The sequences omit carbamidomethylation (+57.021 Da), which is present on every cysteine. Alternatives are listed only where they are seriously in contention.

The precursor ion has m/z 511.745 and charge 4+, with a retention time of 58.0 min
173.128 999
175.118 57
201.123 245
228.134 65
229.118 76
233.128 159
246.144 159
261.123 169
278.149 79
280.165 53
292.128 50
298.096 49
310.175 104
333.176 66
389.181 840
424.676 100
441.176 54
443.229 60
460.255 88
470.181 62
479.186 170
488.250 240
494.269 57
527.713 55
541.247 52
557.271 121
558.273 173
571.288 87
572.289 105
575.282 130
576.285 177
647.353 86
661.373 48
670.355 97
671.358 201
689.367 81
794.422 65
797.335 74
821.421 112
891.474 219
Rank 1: HCQENKCPVPFCLNIK, probability 90%
Formula: C87H138N26O25S3
Monoisotopic mass: 2042.9489 Da
Backbone bonds with an ion: 7 of 15
Neutral mass: 2042.951 Da
Stretches of unproven order: H1-C2, Q3-K6, C12-K16
Ions assigned:
173.128 999 ?
175.118 57 ?
201.123 245 ?
228.134 65 ?
229.118 76 ?
233.128 159 ?
246.144 159 ?
261.123 169 ?
278.149 79 ?
280.165 53 ?
292.128 50 ?
298.096 49 b2
310.175 104 ?
333.176 66 ?
389.181 840 ?
424.676 100 ?
441.176 54 ?
443.229 60 ?
460.255 88 ?
470.181 62 b7-H2O++
479.186 170 b7++
488.250 240 ?
494.269 57 ?
527.713 55 b8++
541.247 52 ?
557.271 121 ?
558.273 173 ?
571.288 87 ?
572.289 105 ?
575.282 130 ?
576.285 177 ?
647.353 86 y5
661.373 48 ?
670.355 97 ?
671.358 201 ?
689.367 81 ?
794.422 65 y6
797.335 74 b6
821.421 112 ?
891.474 219 y7

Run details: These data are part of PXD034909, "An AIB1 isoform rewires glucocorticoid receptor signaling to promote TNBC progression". Sample from Homo sapiens. Experimental condition: strain: HEK-293T; material: cells; genotype: transient overexpression of murine AIB1 exon 5 skipped isoform (AIB1∆5); time: 24 h after transfection; treatment: pull-down with anti-AIB1 antibody; extract: AIB1 immunoprecipitate. Digestion: trypsin. Acquisition: HCD on Orbitrap Fusion Lumos.